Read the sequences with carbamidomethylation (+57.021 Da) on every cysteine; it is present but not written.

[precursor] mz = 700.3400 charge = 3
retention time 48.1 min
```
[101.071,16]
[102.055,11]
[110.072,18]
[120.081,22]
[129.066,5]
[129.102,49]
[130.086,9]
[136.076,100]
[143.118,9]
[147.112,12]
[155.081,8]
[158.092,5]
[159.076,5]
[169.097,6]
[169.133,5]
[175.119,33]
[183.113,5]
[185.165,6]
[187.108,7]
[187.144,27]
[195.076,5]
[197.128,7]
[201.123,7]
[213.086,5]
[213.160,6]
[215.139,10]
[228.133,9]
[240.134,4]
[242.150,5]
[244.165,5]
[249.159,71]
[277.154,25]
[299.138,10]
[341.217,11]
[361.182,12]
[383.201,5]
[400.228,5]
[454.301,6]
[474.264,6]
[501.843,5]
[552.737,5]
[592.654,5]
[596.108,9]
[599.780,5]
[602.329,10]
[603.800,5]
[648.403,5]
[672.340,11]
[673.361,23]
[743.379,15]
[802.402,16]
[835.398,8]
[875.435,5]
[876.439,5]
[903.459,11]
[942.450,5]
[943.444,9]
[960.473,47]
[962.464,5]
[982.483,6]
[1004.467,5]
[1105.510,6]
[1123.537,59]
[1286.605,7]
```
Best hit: [+43.0058]-LNESGRIYYGTEAQIGER [0.90]
Molecular formula: C89H139N27O32
Monoisotopic mass: 2098.0079 Da
Mass error: -4.7 ppm
Taxon: Homo sapiens
Measured neutral mass: 2097.998 Da
Peak assignments:
101.071 Imm-Q
102.055 Imm-E
129.102 a1
136.076 Imm-Y
158.092 y1-NH3
159.076 GT internal
175.119 y1
242.150 QI internal
249.159 IY-CO internal
277.154 IY internal
361.182 y3
474.264 y4
602.329 y5
673.361 y6
802.402 y7
903.459 y8
942.450 y9-H2O
943.444 y9-NH3
960.473 y9
1105.510 y10-H2O
1123.537 y10
1286.605 y11

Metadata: Taxonomy: Homo sapiens. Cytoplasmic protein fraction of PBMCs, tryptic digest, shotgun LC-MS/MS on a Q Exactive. The sample: material: peripheral blood mononuclear cells; treatment: inflammatory stimulation plus dexamethasone; extract: cytoplasmic proteins. Ions fragmented via HCD.